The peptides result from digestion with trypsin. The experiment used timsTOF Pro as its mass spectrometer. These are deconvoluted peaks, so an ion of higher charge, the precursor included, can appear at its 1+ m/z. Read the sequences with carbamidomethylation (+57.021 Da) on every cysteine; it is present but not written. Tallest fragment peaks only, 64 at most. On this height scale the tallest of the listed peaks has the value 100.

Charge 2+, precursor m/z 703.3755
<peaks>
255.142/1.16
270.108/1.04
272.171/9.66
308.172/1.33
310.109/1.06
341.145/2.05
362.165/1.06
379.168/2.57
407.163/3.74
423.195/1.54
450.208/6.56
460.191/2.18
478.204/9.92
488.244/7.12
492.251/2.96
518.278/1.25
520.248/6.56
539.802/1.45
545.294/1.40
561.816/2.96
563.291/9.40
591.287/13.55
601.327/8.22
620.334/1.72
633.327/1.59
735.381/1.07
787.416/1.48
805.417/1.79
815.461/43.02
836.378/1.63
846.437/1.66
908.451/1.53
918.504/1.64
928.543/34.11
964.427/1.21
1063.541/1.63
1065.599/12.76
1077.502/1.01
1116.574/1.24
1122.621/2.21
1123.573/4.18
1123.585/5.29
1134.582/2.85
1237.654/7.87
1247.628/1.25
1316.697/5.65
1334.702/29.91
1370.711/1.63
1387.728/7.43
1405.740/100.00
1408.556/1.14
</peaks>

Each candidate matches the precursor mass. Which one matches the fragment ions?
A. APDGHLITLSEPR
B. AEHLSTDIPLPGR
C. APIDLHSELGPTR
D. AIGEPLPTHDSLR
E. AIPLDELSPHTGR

Candidate A: APDGHLITLSEPR.

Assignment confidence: high
Annotation: 255.142 (y2-NH3), 270.108 (internal PDG), 272.171 (y2), 308.172 (internal GHL), 341.145 (b4), 407.163 (internal PDGH), 423.195 (internal DGHL), 450.208 (a5), 460.191 (b5-H2O), 478.204 (b5), 488.244 (y4), 520.248 (internal PDGHL), 561.816 (y10^2+), 563.291 (a6), 591.287 (b6), 601.327 (y5), 805.417 (b8), 815.461 (y7), 918.504 (b9), 928.543 (y8), 1065.599 (y9), 1116.574 (b11-H2O), 1122.621 (y10), 1134.582 (b11), 1237.654 (y11), 1316.697 (y12-H2O), 1334.702 (y12), 1405.740 (prec)